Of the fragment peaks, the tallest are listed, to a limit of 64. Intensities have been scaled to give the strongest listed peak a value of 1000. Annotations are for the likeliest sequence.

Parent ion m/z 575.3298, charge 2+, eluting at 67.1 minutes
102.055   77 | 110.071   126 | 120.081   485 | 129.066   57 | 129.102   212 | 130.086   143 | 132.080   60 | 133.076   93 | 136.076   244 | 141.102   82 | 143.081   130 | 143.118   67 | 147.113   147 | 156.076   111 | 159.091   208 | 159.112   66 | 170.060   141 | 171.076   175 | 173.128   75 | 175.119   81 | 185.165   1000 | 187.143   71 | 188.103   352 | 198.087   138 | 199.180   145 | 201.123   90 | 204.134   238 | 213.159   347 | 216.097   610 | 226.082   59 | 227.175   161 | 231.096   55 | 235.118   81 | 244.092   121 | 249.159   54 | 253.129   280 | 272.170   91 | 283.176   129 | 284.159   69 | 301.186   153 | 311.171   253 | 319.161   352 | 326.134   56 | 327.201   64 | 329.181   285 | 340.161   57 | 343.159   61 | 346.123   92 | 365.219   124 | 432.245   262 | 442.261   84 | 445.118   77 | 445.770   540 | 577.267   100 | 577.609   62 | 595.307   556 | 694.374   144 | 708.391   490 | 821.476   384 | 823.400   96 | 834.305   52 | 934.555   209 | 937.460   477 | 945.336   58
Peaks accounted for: 147.113 [y1 +K], 319.161 [y2 +D[+57.0215]], 432.245 [y3 +L], 595.307 [y4 +Y], 708.391 [y5 +I], 821.476 [y6 +I], 934.555 [y7 +L], 216.097 [b2 +NT], 329.181 [b3 +L], 442.261 [b4 +I], 129.102 [y1-H2O], 130.086 [y1-NH3], 198.087 [b2-H2O], 311.171 [b3-H2O], 188.103 [a2], 301.186 [a3], 136.076 [immonium Y]
Matches:
1) NTLIIYLD[+57.0215]K [moderate]
Observed mass: 1148.645 Da

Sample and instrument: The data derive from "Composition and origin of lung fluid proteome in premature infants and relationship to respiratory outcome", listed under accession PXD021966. The sample material stems from Homo sapiens. Sample conditions: material: blood plasma; clinical group: intubated premature infant with lung injury. Protease: trypsin. The peptide ions were fragmented by HCD; the mass spectrometer was Q Exactive.